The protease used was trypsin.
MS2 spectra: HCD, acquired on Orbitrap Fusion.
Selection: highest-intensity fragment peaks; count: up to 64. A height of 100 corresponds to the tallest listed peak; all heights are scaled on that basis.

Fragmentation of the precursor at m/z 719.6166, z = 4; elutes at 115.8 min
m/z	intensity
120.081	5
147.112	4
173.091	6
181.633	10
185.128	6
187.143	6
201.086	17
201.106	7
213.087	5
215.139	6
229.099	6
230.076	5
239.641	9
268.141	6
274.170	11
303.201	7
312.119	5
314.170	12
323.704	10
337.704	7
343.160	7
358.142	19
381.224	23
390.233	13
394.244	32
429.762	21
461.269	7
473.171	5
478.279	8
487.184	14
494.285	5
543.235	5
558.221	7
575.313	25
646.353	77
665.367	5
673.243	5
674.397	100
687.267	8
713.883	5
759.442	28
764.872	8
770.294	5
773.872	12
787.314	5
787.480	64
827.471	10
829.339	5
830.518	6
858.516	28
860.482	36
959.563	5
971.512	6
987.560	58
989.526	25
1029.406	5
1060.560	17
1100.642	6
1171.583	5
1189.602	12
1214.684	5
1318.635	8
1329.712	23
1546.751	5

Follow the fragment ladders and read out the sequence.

From precursor m/z 719.6166 and charge 4+, the neutral mass comes to 2874.437 Da.

We read the y series from the C-terminus, starting from water plus a proton (19.018):
y1 147.112: +128.094 = K
y 303.201: +156.089 = a mass that would fit R, or G + V
y 390.233: +87.032 = S
y 461.269: +71.036 = A
y 575.313: +114.044 = N
y 646.353: +71.040 = A
y 860.482: +214.129 = a mass that would fit L/I + T
y 989.526: +129.044 = E
y 1060.560: +71.034 = A
y 1189.602: +129.042 = E
y 1318.635: +129.033 = E
From the last y ion to the intact peptide (MH+): 1556.81 = a gap that this step does not resolve

b ions: N-terminus first, starting mass one proton (1.007):
b 268.141: +267.134 = a gap that this step does not resolve
b 381.224: +113.083 = L/I
b 478.279: +97.055 = P
b 674.397: +196.118 = a mass that would fit P + V
b 787.480: +113.083 = L/I
b 858.516: +71.036 = A
b 987.560: +129.044 = E
b 1100.642: +113.082 = L/I
b 1214.684: +114.042 = N
b 1329.712: +115.028 = D

From b 1329.712, y 1318.635 and the neutral mass: 228.10 = a mass that would fit D + L/I, or E + V, or M + P, or N + N

Sequence with mass gaps: (267.134 Da)LP(196.118 Da)LAELND(228.10 Da)EEAE(214.129 Da)ANAS(156.089 Da)K. L stands for leucine or isoleucine, which have the same mass.

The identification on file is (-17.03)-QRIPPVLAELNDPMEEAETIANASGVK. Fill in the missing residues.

(-17.03)-QR accounts for the 267.134 gap (calc. 267.133).
PV accounts for the 196.118 gap (calc. 196.121).
PM accounts for the 228.10 gap (calc. 228.093).
TI accounts for the 214.129 gap (calc. 214.132).
GV accounts for the 156.089 gap (calc. 156.090).
The whole peptide comes to 2874.443 Da, against 2874.437 measured.

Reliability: 99%
Ions assigned: 147.11 y1, 173.09 int. AE-CO, 185.13 int. LA, 187.14 int. TI-CO, 201.09 int. AE, 201.11 int. PM-CO, 213.09 int. DP, 215.14 int. TI, 229.10 int. PM, 230.08 int. ND, 239.64 b4^2, 268.14 b2, 303.20 y3, 314.17 int. LAE, 337.70 b6^2, 343.16 int. LND, 358.14 int. PME, 381.22 b3, 390.23 y4, 394.24 b7^2, 429.76 b8^2, 461.27 y5, 473.17 int. DPME, 478.28 b4, 487.18 int. PMEE, 494.29 b9^2, 558.22 int. PMEEA, 575.31 y6, 646.35 y7, 674.40 b6, 687.27 int. PMEEAE, 713.88 b13^2, 764.87 y15-H2O^2, 773.87 y15^2, 787.48 b7, 830.52 a8, 858.52 b8, 860.48 y9, 959.56 a9, 971.51 y10-H2O, 987.56 b9, 989.53 y10, 1060.56 y11, 1100.64 b10, 1171.58 y12-H2O, 1189.60 y12, 1214.68 b11, 1318.64 y13, 1329.71 b12, 1546.75 y15